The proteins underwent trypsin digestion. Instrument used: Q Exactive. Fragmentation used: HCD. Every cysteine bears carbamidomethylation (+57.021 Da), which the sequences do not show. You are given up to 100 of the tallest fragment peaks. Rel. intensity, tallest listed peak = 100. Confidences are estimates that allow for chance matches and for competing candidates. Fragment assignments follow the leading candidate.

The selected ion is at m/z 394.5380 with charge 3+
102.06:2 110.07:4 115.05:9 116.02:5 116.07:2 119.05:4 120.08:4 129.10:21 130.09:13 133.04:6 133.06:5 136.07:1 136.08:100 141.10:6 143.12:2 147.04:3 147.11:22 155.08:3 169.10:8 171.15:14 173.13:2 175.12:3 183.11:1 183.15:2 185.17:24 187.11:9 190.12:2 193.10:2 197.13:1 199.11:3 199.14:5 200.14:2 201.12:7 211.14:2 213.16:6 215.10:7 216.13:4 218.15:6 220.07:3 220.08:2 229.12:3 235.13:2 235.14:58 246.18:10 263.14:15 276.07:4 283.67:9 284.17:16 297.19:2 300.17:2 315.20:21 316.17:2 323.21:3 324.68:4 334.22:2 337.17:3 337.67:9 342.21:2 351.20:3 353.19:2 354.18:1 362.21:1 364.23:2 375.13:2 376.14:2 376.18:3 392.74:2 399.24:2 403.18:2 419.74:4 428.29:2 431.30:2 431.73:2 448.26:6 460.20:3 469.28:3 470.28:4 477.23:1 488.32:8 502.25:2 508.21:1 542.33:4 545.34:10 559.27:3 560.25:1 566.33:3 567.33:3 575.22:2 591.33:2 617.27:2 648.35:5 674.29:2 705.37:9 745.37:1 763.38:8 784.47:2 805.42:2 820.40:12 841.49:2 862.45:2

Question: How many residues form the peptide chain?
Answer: 9 amino acid residues.

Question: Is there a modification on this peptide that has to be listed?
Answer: Yes - a diglycine remnant of ubiquitin on K7.

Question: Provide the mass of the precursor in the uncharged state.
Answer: 1180.592 Da [(m/z − 1.00728) × 3].

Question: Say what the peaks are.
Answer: 147.11 is y1 +K | 246.18 is y2 +V | 488.32 is y3 +K(+114.04) | 545.34 is y4 +G | 705.37 is y5 +C | 353.19 is y5^2 | 820.40 is y6 +D | 263.14 is b2 +YV | 362.21 is b3 +V | 477.23 is b4 +D | 129.10 is y1-H2O | 130.09 is y1-NH3 | 235.14 is a2 | 171.15 is VV-CO internal | 187.11 is VD-CO internal | 199.14 is VV internal | 215.10 is VD internal | 276.07 is DC internal | 300.17 is GK(+114.04) internal | 342.21 is K(+114.04)V internal | 375.13 is VDC internal | 399.24 is GK(+114.04)V internal | 460.20 is CGK(+114.04) internal | 559.27 is CGK(+114.04)V internal | 575.22 is DCGK(+114.04) internal | 133.04 is imm. C(cam) | 136.08 is imm. Y

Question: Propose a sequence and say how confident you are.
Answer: YVVDCGK(+114.04)VK
Conf.: 99%
Next best: nothing close

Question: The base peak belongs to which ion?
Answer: What appears at m/z 136.08 is imm. Y, namely the immonium ion of tyrosine.

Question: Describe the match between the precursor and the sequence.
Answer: Error +1.0 ppm vs. calculated m/z 394.5376.